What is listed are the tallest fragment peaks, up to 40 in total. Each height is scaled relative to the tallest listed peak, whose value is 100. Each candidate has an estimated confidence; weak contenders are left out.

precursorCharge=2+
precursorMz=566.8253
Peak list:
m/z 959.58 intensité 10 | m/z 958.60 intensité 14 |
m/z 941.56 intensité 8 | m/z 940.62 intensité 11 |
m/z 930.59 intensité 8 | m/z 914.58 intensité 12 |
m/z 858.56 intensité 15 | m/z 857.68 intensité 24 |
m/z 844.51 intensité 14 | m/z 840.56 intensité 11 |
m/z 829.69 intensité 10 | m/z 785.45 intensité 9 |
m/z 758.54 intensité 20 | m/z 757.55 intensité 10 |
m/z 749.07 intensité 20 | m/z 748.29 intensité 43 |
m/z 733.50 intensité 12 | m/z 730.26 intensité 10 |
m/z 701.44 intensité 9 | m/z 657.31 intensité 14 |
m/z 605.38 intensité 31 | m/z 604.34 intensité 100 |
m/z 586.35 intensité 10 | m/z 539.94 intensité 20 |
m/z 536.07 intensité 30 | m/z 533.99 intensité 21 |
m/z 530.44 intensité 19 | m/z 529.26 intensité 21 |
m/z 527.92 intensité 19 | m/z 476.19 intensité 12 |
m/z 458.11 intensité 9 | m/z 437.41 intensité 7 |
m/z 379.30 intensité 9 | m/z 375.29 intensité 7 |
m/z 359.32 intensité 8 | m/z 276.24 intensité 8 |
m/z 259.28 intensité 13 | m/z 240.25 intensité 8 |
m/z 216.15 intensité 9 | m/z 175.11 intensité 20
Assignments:
604.34  y6
605.38  y6 13C
529.26  b5
175.11  y1
758.54  b8
958.60  b10
657.31  b7
476.19  y4
940.62  b10-H2O
840.56  b9-NH3
586.35  b6
959.58  b10 13C
240.25  b3-H2O
276.24  y2
359.32  b4
375.29  y3
Best hit: GSITR(+14.02)GATVTR
Reliability: fairly confident, 90%
Mods: methylation on R5; Elemental formula: C46H85N17O16; Monoisotopic mass: 1131.6360 Da; Intensity explained: 46%; Cleavages seen: 7 of 10

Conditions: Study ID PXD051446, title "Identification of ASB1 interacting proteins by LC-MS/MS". Species of origin: Mus musculus. The sample: material: testis; treatment: anti-ASB1 immunoprecipitation; extract: immunoprecipitate, in-gel tryptic digest. The proteins had been digested by trypsin. These spectra were measured on LTQ Orbitrap Velos. Fragments were measured at unit resolution, so match them within 0.5 m/z.